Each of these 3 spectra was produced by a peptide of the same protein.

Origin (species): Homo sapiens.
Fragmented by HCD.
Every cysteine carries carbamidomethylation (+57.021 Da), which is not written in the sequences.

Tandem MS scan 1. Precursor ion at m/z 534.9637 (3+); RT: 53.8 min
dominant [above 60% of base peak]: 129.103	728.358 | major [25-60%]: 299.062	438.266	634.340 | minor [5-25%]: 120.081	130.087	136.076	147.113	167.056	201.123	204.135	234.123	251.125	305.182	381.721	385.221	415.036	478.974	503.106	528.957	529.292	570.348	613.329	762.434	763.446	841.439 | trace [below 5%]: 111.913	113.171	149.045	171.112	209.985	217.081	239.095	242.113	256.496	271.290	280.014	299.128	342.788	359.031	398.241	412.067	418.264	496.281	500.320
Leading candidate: RDLLDDLKSELTGK (0.99)
Peak labels:
| m/z | ion |
|---|---|
| 147.113 | y1 |
| 204.135 | y2 |
| 305.182 | y3 |
| 418.264 | y4 |
| 634.340 | y6 |
| 762.434 | y7 |
| 381.721 | y7^2 |
| 438.266 | y8^2 |
| 385.221 | b3 |
| 613.329 | b5 |
| 728.358 | b6 |
| 841.439 | b7 |
| 129.103 | y1-H2O |
| 130.087 | y1-NH3 |
| 201.123 | y4-NH3^2 |
| 528.957 | p-H2O^3 |
| 529.292 | p-NH3^3 |
| 217.081 | internal SE |

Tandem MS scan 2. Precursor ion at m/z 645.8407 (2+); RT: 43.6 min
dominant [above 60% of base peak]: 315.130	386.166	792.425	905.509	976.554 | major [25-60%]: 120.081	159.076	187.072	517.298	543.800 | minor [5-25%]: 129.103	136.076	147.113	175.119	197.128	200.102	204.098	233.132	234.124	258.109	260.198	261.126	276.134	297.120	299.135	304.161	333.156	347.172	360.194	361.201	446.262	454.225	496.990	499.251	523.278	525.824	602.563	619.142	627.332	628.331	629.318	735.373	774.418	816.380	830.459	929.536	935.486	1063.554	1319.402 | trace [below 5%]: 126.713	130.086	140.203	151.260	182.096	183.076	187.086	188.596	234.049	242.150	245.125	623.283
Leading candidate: DAQALFQAGELK (0.99)
Peak labels:
| m/z | ion |
|---|---|
| 147.113 | y1 |
| 260.198 | y2 |
| 446.262 | y4 |
| 517.298 | y5 |
| 792.425 | y7 |
| 905.509 | y8 |
| 976.554 | y9 |
| 187.072 | b2 |
| 315.130 | b3 |
| 386.166 | b4 |
| 499.251 | b5 |
| 129.103 | y1-H2O |
| 130.086 | y1-NH3 |
| 628.331 | y6-NH3 |
| 774.418 | y7-H2O |
| 543.800 | y10-H2O^2 |
| 297.120 | b3-H2O |
| 159.076 | a2 |
| 200.102 | internal AQ |
| 258.109 | internal AGE |
| 276.134 | internal FQ |
| 347.172 | internal FQA |
| 120.081 | imm(F) |

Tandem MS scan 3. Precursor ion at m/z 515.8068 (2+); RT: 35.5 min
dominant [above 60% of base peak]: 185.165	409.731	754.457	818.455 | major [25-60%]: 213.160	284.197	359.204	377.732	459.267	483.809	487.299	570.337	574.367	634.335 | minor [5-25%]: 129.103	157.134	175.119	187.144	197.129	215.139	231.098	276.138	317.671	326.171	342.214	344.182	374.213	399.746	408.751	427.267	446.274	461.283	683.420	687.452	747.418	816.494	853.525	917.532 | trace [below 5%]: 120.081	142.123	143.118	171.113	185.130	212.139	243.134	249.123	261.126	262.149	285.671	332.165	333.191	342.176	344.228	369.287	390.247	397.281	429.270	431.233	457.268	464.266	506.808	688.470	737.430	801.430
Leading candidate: IVALM(ox)KPSR (0.99)
Peak labels:
| m/z | ion |
|---|---|
| 175.119 | y1 |
| 262.149 | y2 |
| 359.204 | y3 |
| 487.299 | y4 |
| 634.335 | y5 |
| 317.671 | y5^2 |
| 747.418 | y6 |
| 374.213 | y6^2 |
| 818.455 | y7 |
| 409.731 | y7^2 |
| 917.532 | y8 |
| 459.267 | y8^2 |
| 213.160 | b2 |
| 284.197 | b3 |
| 397.281 | b4 |
| 342.176 | y3-NH3 |
| 570.337 | y5-CH4SO |
| 285.671 | y5-CH4SO^2 |
| 683.420 | y6-CH4SO |
| 342.214 | y6-CH4SO^2 |
| 754.457 | y7-CH4SO |
| 801.430 | y7-NH3 |
| 377.732 | y7-CH4SO^2 |
| 853.525 | y8-CH4SO |
| 427.267 | y8-CH4SO^2 |
| 185.165 | a2 |
| 369.287 | a4 |
| 483.809 | p-CH4SO^2 |
| 143.118 | internal VA-CO |
| 157.134 | internal AL-CO |
| 171.113 | internal VA |
| 185.130 | internal AL |
| 261.126 | internal LM(ox) |
| 276.138 | internal M(ox)K |
| 332.165 | internal ALM(ox) |
| 431.233 | internal VALM(ox) |

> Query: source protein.
Annexin A5 (ANXA5, P08758).

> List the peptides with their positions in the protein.
RDLLDDLKSELTGK (63-76), IVALMKPSR (81-89), DAQALFQAGELK (175-186).

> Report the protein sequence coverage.
Coverage by residue: 35 of 320 (11%).